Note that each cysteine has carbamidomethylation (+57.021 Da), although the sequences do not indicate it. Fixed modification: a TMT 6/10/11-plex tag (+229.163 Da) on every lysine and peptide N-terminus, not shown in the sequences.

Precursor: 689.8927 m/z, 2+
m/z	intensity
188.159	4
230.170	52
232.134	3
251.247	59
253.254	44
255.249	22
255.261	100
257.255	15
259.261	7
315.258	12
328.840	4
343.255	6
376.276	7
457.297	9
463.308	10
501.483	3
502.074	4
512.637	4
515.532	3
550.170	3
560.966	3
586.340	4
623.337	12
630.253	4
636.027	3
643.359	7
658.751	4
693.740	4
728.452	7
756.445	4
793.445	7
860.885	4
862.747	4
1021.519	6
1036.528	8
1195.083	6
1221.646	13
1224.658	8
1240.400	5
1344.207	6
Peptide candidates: {"INEGLCSK": "99%"}
Mass error: +1.2 ppm; From protein: Platelet-activating factor acetylhydrolase IB subunit beta/gamma (MGAL_10B041475, A0A8B6F6J2); Protein positions: 151-158; Measured neutral mass: 1377.771 Da; Stretches of unproven order: none
Peak labels:
188.159	4	n/a
230.170	52	cleaved tag
232.134	3	n/a
251.247	59	n/a
253.254	44	n/a
255.249	22	n/a
255.261	100	n/a
257.255	15	n/a
259.261	7	n/a
315.258	12	a1
328.840	4	n/a
343.255	6	b1
376.276	7	y1
457.297	9	b2
463.308	10	y2
501.483	3	n/a
502.074	4	n/a
512.637	4	n/a
515.532	3	n/a
550.170	3	n/a
560.966	3	n/a
586.340	4	b3
623.337	12	y3
630.253	4	n/a
636.027	3	n/a
643.359	7	b4
658.751	4	n/a
693.740	4	n/a
728.452	7	a5
756.445	4	b5
793.445	7	y5
860.885	4	n/a
862.747	4	n/a
1021.519	6	n/a
1036.528	8	y7
1195.083	6	n/a
1221.646	13	n/a
1224.658	8	n/a
1240.400	5	n/a
1344.207	6	n/a

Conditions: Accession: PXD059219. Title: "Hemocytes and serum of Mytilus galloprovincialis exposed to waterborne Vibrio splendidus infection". Sample from Mytilus galloprovincialis. Mediterranean mussels were challenged with waterborne Vibrio splendidus for 24 hours and hemolymph proteomes were compared with unchallenged controls. Hemocytes and serum were analysed separately, each as a TMT 10-plex of 5 control and 5 infected pools, fractionated into 8 high-pH fractions. Hemolymph pools centrifuged into hemocytes and serum; urea/thiourea/CHAPS lysis, acetone precipitation, TCEP/IAA, trypsin digestion; TMT-10plex labelling (5 control, 5 infected), high-pH reversed-phase fractionation into 8 fractions; nanoLC-MS/MS on LTQ-Orbitrap Elite. Recorded for this sample: run type: fraction series; material: hemocytes; tmt mix: 5 control and 5 Vibrio splendidus infected pools; fraction: high pH fraction 5. Cleavage enzyme: trypsin. The spectra were recorded on LTQ Orbitrap Elite.